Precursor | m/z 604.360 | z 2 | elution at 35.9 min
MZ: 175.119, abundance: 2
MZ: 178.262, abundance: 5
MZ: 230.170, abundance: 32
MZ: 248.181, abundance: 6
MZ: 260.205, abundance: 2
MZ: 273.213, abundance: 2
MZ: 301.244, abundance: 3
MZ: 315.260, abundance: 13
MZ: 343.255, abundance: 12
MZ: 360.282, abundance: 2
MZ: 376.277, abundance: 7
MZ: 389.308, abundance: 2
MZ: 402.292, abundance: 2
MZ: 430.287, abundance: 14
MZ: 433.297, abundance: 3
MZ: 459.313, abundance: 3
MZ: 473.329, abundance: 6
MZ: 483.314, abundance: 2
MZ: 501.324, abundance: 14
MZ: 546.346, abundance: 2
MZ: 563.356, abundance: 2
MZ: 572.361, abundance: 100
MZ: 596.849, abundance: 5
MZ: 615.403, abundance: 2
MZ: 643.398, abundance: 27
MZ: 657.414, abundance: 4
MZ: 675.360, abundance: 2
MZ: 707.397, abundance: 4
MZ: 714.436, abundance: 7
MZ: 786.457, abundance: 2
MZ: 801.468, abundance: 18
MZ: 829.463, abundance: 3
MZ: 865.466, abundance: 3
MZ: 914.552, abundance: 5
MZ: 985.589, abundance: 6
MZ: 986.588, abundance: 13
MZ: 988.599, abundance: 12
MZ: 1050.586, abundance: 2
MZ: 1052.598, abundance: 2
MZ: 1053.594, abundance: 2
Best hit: [TMT6plex]-ISAPSM[Oxidation]K[TMT6plex] (99%)
PTMs: a TMT 6/10/11-plex tag on the N-terminus, oxidation on M6 and a TMT 6/10/11-plex tag on K7
Monoisotopic mass: 1206.7048 Da
Matched intensity: 75%
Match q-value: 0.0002
Residues whose order the peaks leave open: P4-M6
Fragment assignments:
MZ: 175.119, abundance: 2, ann: ?
MZ: 178.262, abundance: 5, ann: ?
MZ: 230.170, abundance: 32, ann: intact tag
MZ: 248.181, abundance: 6, ann: ?
MZ: 260.205, abundance: 2, ann: ?
MZ: 273.213, abundance: 2, ann: ?
MZ: 301.244, abundance: 3, ann: ?
MZ: 315.260, abundance: 13, ann: a(1)
MZ: 343.255, abundance: 12, ann: b(1)
MZ: 360.282, abundance: 2, ann: ?
MZ: 376.277, abundance: 7, ann: y(1)
MZ: 389.308, abundance: 2, ann: ?
MZ: 402.292, abundance: 2, ann: a(2)
MZ: 430.287, abundance: 14, ann: b(2)
MZ: 433.297, abundance: 3, ann: ?
MZ: 459.313, abundance: 3, ann: y(2)-CH4SO
MZ: 473.329, abundance: 6, ann: a(3)
MZ: 483.314, abundance: 2, ann: b(3)-H2O
MZ: 501.324, abundance: 14, ann: b(3)
MZ: 546.346, abundance: 2, ann: y(3)-CH4SO
MZ: 563.356, abundance: 2, ann: ?
MZ: 572.361, abundance: 100, ann: precursor-CH4SO^2
MZ: 596.849, abundance: 5, ann: ?
MZ: 615.403, abundance: 2, ann: ?
MZ: 643.398, abundance: 27, ann: y(4)-CH4SO
MZ: 657.414, abundance: 4, ann: ?
MZ: 675.360, abundance: 2, ann: ?
MZ: 707.397, abundance: 4, ann: y(4)
MZ: 714.436, abundance: 7, ann: y(5)-CH4SO
MZ: 786.457, abundance: 2, ann: ?
MZ: 801.468, abundance: 18, ann: y(6)-CH4SO
MZ: 829.463, abundance: 3, ann: ?
MZ: 865.466, abundance: 3, ann: y(6)
MZ: 914.552, abundance: 5, ann: ?
MZ: 985.589, abundance: 6, ann: ?
MZ: 986.588, abundance: 13, ann: ?
MZ: 988.599, abundance: 12, ann: ?
MZ: 1050.586, abundance: 2, ann: ?
MZ: 1052.598, abundance: 2, ann: ?
MZ: 1053.594, abundance: 2, ann: ?

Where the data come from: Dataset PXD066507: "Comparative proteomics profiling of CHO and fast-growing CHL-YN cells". The origin of the sample is Cricetulus griseus. Sample conditions: tmt channels: CHO-K1-IgG cells, CHL-YN-IgG cells, lung tissue (triplicates); fraction: 24. The proteins underwent trypsin digestion. MS instrument: Orbitrap Fusion Lumos | fragmentation: HCD.